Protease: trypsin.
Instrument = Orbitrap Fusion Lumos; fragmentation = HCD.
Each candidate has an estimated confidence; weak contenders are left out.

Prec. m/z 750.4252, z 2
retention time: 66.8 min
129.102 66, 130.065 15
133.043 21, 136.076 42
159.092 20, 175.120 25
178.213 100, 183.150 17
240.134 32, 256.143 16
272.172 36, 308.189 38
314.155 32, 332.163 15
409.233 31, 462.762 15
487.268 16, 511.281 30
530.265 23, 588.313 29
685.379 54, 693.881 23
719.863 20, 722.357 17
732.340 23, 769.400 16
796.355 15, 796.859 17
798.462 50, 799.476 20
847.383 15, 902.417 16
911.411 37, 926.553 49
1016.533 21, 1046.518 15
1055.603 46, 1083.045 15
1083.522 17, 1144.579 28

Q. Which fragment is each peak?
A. 685.379 is y5, 798.462 is y6, 926.553 is y7, 1055.603 is y8, 136.076 is immonium Y, 272.172 is y2, 314.155 is b3-H2O, 409.233 is y3, 175.120 is y1, 693.881 is y11 2+, 332.163 is b3

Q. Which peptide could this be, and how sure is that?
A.
1. ISMLEKIYIHPR (99%)

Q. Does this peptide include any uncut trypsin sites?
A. Yes, 1: after K6.

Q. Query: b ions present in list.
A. b3.

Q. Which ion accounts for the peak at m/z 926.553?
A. That's y7 at m/z 926.553, in other words the last 7 residues (KIYIHPR), charge 1+.